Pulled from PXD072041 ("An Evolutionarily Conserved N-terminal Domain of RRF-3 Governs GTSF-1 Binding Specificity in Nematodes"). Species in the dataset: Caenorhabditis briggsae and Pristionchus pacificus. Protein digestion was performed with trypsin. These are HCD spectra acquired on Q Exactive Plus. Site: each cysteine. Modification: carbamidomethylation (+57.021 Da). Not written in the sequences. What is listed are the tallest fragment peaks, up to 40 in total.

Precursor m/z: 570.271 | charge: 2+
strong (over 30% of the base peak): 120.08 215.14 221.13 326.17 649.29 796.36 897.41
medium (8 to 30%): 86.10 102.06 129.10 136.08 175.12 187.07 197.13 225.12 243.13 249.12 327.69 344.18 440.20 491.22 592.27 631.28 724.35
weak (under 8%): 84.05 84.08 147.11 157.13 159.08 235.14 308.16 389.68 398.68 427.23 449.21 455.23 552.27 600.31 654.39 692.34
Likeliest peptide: EITFGTSNDR
How sure: 99%
Molecular formula: C47H74N14O19
Matched intensity: 83%
Cleavages seen: 6 of 9
Organism: Pristionchus pacificus
Neutral mass: 1138.527 Da
Residues the ladder does not order: E1-I2, S7-D9
Assignments: imm(E-H2O) (84.05), imm(L/I) (86.10), a1 (102.06), imm(F) (120.08), internal GT (159.08), y1 (175.12), a2 (215.14), internal TF-CO (221.13), b2-H2O (225.12), b2 (243.13), internal TF (249.12), b3-H2O (326.17), b3 (344.18), y7-H2O 2+ (389.68), y7 2+ (398.68), y8-H2O 2+ (440.20), y8 2+ (449.21), y4 (491.22), y5 (592.27), y6-H2O (631.28), y6 (649.29), y7 (796.36), y8 (897.41)